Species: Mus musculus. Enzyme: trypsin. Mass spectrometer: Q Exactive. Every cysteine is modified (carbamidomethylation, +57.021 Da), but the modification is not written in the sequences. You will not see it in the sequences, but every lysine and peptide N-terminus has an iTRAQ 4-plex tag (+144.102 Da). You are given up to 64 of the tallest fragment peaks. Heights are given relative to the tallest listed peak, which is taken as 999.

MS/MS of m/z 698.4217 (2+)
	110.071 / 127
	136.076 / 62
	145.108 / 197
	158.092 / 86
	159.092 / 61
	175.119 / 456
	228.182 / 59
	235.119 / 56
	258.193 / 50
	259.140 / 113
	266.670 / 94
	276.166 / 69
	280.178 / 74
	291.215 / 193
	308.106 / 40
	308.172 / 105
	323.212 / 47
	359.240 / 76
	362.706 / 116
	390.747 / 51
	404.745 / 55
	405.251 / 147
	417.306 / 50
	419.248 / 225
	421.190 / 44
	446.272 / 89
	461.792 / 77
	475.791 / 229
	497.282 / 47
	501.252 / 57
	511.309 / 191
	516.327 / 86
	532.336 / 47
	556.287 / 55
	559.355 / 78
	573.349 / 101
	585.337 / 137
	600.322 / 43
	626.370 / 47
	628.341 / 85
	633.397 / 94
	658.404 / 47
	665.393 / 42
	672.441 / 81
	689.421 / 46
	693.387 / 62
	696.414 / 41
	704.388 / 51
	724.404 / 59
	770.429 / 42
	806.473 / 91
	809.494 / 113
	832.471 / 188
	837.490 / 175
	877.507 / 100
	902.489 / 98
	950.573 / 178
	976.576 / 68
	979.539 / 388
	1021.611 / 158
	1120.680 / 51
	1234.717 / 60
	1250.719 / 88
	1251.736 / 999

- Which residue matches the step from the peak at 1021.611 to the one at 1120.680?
  Spacing 99.069 -> valine (V), residue mass 99.068.

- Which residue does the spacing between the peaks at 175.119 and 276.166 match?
  Between the peaks lies a gap of 101.047, matching threonine (T), for which the residue mass is 101.048.

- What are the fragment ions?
  y1 (175.12); y2 (276.17); y4 (446.27); y5 (559.36); y5^2 (280.18); y6 (672.44); y7 (832.47); y8 (979.54); b1 (417.31); b3 (724.40); b4 (837.49); b4^2 (419.25); b5 (950.57); b5^2 (475.79); b6 (1021.61); b6^2 (511.31); b7 (1120.68); y1-NH3 (158.09); y2-NH3 (259.14); a3 (696.41); a4 (809.49); precursor-H2O^2 (689.42); internal-FC (308.11); internal-FCL (421.19); intact tag (145.11)

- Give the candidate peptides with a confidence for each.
  KFCLLAVTR [99%]

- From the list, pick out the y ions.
  y1, y2, y4, y5, y6, y7 and y8.

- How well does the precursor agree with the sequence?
  The calculated m/z comes out at 698.4229, for an error of -1.7 ppm.